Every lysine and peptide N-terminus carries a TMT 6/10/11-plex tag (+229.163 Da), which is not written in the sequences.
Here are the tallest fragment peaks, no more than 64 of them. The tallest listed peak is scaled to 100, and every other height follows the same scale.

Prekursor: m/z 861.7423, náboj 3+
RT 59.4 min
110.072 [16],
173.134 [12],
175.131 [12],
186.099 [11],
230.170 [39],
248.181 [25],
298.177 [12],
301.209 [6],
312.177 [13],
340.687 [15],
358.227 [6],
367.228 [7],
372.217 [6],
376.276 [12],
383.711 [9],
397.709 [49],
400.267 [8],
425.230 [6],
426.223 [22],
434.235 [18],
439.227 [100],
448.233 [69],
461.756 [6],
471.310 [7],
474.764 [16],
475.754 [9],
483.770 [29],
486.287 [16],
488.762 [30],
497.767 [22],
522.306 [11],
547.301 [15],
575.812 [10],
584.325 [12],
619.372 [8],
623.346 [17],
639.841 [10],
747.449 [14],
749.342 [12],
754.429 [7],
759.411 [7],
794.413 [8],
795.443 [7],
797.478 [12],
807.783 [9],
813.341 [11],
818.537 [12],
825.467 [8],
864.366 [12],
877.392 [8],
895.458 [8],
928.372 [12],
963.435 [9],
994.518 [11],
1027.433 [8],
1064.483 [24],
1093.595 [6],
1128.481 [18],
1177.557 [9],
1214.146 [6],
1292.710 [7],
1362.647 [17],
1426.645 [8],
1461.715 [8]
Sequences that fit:
1) QQHGNTVVGQITVDM(+15.99)M(+15.99)YGGMR (confidence 0.35)
2) QQHGNTVVGQITVDM(+15.99)MYGGM(+15.99)R (confidence 0.30)
3) QQHGNTVVGQITVDMM(+15.99)YGGM(+15.99)R (confidence 0.30)
Source protein: Citrate synthase (CS, F6XMS1); Position in protein: 53-73; Protein's organism: Equus caballus; Precursor neutral mass: 2582.205 Da
What each peak is for the leading candidate:
110.072 [16] [Imm-H],
173.134 [12] [none],
175.131 [12] [none],
186.099 [11] [none],
230.170 [39] [tag ion],
248.181 [25] [none],
298.177 [12] [none],
301.209 [6] [none],
312.177 [13] [b3++],
340.687 [15] [b4++],
358.227 [6] [b1+],
367.228 [7] [none],
372.217 [6] [none],
376.276 [12] [none],
383.711 [9] [none],
397.709 [49] [b5++],
400.267 [8] [none],
425.230 [6] [none],
426.223 [22] [none],
434.235 [18] [none],
439.227 [100] [b6-H2O++],
448.233 [69] [b6++],
461.756 [6] [none],
471.310 [7] [none],
474.764 [16] [none],
475.754 [9] [none],
483.770 [29] [none],
486.287 [16] [b2+],
488.762 [30] [b7-H2O++],
497.767 [22] [b7++],
522.306 [11] [none],
547.301 [15] [b8++],
575.812 [10] [b9++],
584.325 [12] [none],
619.372 [8] [none],
623.346 [17] [b3+],
639.841 [10] [b10++],
747.449 [14] [none],
749.342 [12] [none],
754.429 [7] [none],
759.411 [7] [none],
794.413 [8] [b5+],
795.443 [7] [none],
797.478 [12] [none],
807.783 [9] [none],
813.341 [11] [y7-CH4SO+],
818.537 [12] [none],
825.467 [8] [none],
864.366 [12] [none],
877.392 [8] [none],
895.458 [8] [b6+],
928.372 [12] [y8-CH4SO+],
963.435 [9] [none],
994.518 [11] [b7+],
1027.433 [8] [y9-CH4SO+],
1064.483 [24] [none],
1093.595 [6] [b8+],
1128.481 [18] [y10-CH4SO+],
1177.557 [9] [none],
1214.146 [6] [none],
1292.710 [7] [none],
1362.647 [17] [none],
1426.645 [8] [y13-CH4SO+],
1461.715 [8] [none]

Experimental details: This sample is of Equus caballus origin. Conditions of this sample: strain: Warmblood; material: gluteus medius muscle; mixed groups: myofibrillar myopathy and control horses in one TMT10 set; extract: RIPA buffer protein extract, tryptic peptides. The protease here was trypsin. Which instrument? Q Exactive HF.